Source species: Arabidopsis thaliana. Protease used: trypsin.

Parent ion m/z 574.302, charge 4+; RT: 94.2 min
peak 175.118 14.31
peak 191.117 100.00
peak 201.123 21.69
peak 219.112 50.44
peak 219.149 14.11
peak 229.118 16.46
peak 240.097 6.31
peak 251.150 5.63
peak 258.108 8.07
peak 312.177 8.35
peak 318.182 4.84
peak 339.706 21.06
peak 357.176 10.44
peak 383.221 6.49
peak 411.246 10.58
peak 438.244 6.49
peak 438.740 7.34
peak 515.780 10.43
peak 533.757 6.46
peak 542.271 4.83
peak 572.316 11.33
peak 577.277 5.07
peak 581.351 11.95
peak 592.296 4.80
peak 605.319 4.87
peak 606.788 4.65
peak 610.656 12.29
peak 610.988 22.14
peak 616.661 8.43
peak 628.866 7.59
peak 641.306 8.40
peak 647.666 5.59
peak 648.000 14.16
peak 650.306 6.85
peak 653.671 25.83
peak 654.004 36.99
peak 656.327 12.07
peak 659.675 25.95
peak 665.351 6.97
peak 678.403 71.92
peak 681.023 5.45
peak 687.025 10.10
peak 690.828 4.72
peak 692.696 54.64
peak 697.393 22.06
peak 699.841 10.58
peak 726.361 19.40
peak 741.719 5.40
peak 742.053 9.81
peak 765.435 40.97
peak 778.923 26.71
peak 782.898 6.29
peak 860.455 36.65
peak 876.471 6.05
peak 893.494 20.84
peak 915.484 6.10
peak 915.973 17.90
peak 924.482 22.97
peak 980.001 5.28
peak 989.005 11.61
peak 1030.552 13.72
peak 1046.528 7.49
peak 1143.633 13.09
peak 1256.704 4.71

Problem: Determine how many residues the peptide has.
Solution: Peptide length = 19 residues.

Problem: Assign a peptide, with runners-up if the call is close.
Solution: AFVEQYYHILHQSPGLVHR
Certainty: 99%

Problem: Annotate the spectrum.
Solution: 175.118 y(1); 191.117 a(2); 201.123 internal-VE-28; 219.112 b(2); 229.118 internal-VE; 240.097 internal-EQ-18; 251.150 internal-HI; 258.108 internal-EQ; 312.177 y(2); 318.182 b(3); 339.706 y(6)^2; 357.176 internal-VEQ; 383.221 y(7)^2; 411.246 y(3); 438.244 y(8)-18^2; 438.740 y(8)-17^2; 515.780 y(9)^2; 572.316 y(10)^2; 577.277 internal-YYHI; 581.351 y(5); 616.661 y(15)^3; 628.866 y(11)^2; 659.675 y(16)^3; 678.403 y(6); 692.696 y(17)^3; 697.393 y(12)^2; 741.719 y(18)^3; 742.053 y(18)^3 M+1; 765.435 y(7); 778.923 y(13)^2; 860.455 y(14)^2; 876.471 y(8)-17; 893.494 y(8); 915.484 y(15)-18^2; 915.973 y(15)-17^2; 924.482 y(15)^2; 980.001 y(16)-18^2; 989.005 y(16)^2; 1030.552 y(9); 1143.633 y(10)

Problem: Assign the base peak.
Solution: m/z 191.117 is identified as a(2), representing the first 2 residues (AF), charge 1+, minus CO.